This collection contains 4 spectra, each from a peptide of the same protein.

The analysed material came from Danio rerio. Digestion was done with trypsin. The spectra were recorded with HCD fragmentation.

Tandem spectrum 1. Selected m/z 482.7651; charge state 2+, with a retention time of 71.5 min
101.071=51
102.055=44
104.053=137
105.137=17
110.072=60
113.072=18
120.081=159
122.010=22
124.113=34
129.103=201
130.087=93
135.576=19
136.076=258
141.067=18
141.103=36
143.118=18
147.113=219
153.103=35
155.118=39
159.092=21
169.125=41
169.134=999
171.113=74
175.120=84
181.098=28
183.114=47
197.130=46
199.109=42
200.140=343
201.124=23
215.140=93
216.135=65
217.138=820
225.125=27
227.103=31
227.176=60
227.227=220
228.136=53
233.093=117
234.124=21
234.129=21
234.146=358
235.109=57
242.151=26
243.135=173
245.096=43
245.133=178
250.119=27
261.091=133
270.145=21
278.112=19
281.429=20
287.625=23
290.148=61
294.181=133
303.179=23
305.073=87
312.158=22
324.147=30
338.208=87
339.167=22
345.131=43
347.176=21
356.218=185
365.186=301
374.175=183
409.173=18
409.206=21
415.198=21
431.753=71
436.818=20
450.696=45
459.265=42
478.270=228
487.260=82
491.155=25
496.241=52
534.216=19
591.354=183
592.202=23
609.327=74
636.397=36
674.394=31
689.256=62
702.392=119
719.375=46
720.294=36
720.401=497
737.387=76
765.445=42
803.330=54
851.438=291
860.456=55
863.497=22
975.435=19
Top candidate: LMEILMSK
Match confidence: almost certain
Interpreted peaks: 102.06 is E immonium, 104.05 is M immonium, 129.10 is y1-H2O+, 130.09 is y1-NH3+, 147.11 is y1+, 215.14 is EI-CO internal, 216.14 is y2-H2O+, 217.14 is a2+, 225.13 is EI-H2O internal, 227.18 is IL internal, 234.15 is y2+, 243.14 is EI internal, 245.13 is b2+, 261.09 is ME internal, 338.21 is EIL-H2O internal, 347.18 is y3-H2O+, 356.22 is EIL internal, 365.19 is y3+, 374.18 is b3+, 459.27 is a4+, 478.27 is y4+, 487.26 is b4+, 591.35 is y5+, 702.39 is y6-H2O+, 720.40 is y6+, 851.44 is y7+

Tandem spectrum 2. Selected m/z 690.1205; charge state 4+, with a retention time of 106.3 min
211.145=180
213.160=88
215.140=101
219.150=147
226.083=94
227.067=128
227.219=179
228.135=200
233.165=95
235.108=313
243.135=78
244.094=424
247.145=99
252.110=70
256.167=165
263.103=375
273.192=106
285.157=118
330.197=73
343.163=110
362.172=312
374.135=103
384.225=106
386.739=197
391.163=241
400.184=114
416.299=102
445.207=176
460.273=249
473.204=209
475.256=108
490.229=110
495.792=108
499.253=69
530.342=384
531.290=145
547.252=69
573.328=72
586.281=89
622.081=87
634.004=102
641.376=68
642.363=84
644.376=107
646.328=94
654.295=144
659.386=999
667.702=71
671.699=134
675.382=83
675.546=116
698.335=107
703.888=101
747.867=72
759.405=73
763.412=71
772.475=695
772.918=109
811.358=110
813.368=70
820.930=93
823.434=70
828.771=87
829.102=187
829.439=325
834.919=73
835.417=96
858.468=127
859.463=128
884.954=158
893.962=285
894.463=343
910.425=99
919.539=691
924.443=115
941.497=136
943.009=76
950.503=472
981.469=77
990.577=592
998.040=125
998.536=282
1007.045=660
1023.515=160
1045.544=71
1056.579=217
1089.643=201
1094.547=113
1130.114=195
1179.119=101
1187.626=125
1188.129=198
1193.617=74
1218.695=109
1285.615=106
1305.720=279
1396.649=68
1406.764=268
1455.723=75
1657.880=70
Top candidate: VGVQDFVLLENHTSEVAFIENLRK
Match confidence: almost certain
Interpreted peaks: 213.16 is VL internal, 215.14 is LE-CO internal, 219.15 is FV-CO internal, 228.14 is VQ internal, 235.11 is DF-CO internal, 243.14 is LE internal, 244.09 is QD internal, 247.15 is FV internal, 252.11 is NH internal, 256.17 is b3+, 263.10 is DF internal, 285.16 is GVQ internal, 330.20 is y5++, 343.16 is VQD internal, 362.17 is DFV internal, 384.23 is b4+, 386.74 is y6++, 391.16 is QDF internal, 400.18 is GVQD internal, 416.30 is y3+, 460.27 is y7++, 475.26 is DFVL internal, 490.23 is VQDF internal, 495.79 is y8++, 499.25 is b5+, 530.34 is y4+, 634.00 is y16+++, 641.38 is y5-H2O+, 642.36 is y5-NH3+, 646.33 is b6+, 659.39 is y5+, 671.70 is y17+++, 703.89 is y12++, 763.41 is y13-H2O++, 772.48 is y6+, 820.93 is y14-NH3++, 829.44 is y14++, 834.92 is b15++, 835.42 is b15++ 13C, 858.47 is b8+, 859.46 is b8+ 13C, 884.95 is y15-H2O++, 893.96 is y15++, 894.46 is y15++ 13C, 919.54 is y7+, 941.50 is y16-H2O++, 950.50 is y16++, 990.58 is y8+, 998.04 is y17-H2O++, 998.54 is y17-NH3++, 1007.05 is y17++, 1056.58 is y18++, 1089.64 is y9+, 1130.11 is y19++, 1179.12 is y20-NH3++, 1187.63 is y20++, 1188.13 is y20++ 13C, 1218.70 is y10+, 1305.72 is y11+, 1406.76 is y12+, 1657.88 is y14+

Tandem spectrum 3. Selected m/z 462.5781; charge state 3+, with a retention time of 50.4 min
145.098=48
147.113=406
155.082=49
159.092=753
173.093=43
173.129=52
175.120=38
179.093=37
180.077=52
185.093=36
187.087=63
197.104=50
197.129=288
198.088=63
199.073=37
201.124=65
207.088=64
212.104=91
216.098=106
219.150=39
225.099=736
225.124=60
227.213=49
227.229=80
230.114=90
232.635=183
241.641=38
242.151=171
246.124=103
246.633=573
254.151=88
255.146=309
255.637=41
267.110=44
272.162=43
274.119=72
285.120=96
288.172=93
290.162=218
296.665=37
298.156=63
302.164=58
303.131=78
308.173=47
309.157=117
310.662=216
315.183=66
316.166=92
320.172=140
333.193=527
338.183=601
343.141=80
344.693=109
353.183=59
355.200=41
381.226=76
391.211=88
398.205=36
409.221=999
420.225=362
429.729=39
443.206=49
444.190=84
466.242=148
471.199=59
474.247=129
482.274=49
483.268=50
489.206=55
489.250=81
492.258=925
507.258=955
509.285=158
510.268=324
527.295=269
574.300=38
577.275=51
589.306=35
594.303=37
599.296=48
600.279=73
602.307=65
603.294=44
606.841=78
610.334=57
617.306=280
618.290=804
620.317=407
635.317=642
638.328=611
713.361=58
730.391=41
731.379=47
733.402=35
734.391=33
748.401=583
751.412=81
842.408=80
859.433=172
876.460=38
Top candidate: HSLATQLQSSWK
Match confidence: almost certain
Interpreted peaks: 145.10 is AT-CO internal, 147.11 is y1+, 155.08 is AT-H2O internal, 159.09 is W immonium, 173.09 is AT internal, 173.13 is SL-CO internal, 197.10 is a2+, 198.09 is QS-H2O internal, 201.12 is SL internal, 207.09 is b2-H2O+, 212.10 is TQ-H2O internal, 216.10 is QS internal, 225.10 is b2+, 230.11 is TQ internal, 242.15 is QL internal, 246.12 is SW-CO internal, 246.63 is b5-H2O++, 254.15 is SLA-H2O internal, 255.64 is b5++, 272.16 is SLA internal, 274.12 is SW internal, 285.12 is QSS-H2O internal, 303.13 is QSS internal, 309.16 is y5-H2O++, 310.66 is b6-H2O++, 315.18 is y2-H2O+, 316.17 is y2-NH3+, 320.17 is b3-H2O+, 333.19 is y2+, 338.18 is b3+, 381.23 is a4+, 391.21 is b4-H2O+, 409.22 is b4+, 420.23 is y3+, 429.73 is y7-H2O++, 482.27 is a5+, 489.25 is y4-H2O+, 492.26 is b5-H2O+, 507.26 is y4+, 510.27 is b5+, 610.33 is a6+, 617.31 is y5-H2O+, 618.29 is y5-NH3+, 620.32 is b11++, 635.32 is y5+, 638.33 is b6+, 730.39 is y6-H2O+, 731.38 is y6-NH3+, 733.40 is b7-H2O+, 734.39 is b7-NH3+, 748.40 is y6+, 751.41 is b7+, 859.43 is y7-NH3+, 876.46 is y7+

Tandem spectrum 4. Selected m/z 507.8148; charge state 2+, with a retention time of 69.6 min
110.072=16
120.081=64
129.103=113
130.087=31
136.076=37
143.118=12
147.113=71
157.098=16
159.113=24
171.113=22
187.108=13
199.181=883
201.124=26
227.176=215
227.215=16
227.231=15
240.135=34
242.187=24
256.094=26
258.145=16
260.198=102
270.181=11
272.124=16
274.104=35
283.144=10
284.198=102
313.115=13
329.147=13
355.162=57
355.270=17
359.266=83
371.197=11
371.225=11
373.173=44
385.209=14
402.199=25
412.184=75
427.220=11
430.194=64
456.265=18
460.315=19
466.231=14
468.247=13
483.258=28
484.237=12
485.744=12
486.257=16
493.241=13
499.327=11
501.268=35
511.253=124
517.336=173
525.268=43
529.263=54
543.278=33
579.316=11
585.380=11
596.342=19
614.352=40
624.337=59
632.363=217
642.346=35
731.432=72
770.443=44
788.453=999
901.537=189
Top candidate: LLGVDGTVLK
Match confidence: almost certain
Interpreted peaks: 129.10 is y1-H2O+, 130.09 is y1-NH3+, 143.12 is LG-CO internal, 147.11 is y1+, 157.10 is GV internal, 171.11 is LG internal, 199.18 is a2+, 201.12 is TV internal, 227.18 is b2+, 240.14 is GTV-H2O internal, 242.19 is y2-H2O+, 256.09 is DGT-H2O internal, 258.15 is GTV internal, 260.20 is y2+, 270.18 is LGV internal, 272.12 is GVD internal, 274.10 is DGT internal, 284.20 is b3+, 329.15 is GVDG internal, 359.27 is y3+, 373.17 is VDGT internal, 385.21 is LGVD internal, 460.32 is y4+, 499.33 is y5-H2O+, 517.34 is y5+, 614.35 is y6-H2O+, 632.36 is y6+, 731.43 is y7+, 770.44 is y8-H2O+, 788.45 is y8+, 901.54 is y9+

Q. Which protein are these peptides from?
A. Unconventional myosin-Ic (myo1cb, A0A286Y9H2).

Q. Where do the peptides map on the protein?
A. VGVQDFVLLENHTSEVAFIENLRK (53-76), LLGVDGTVLK (348-357), LMEILMSK (617-624), HSLATQLQSSWK (741-752).

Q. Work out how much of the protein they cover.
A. In residues: 54 of 1069, or 5%.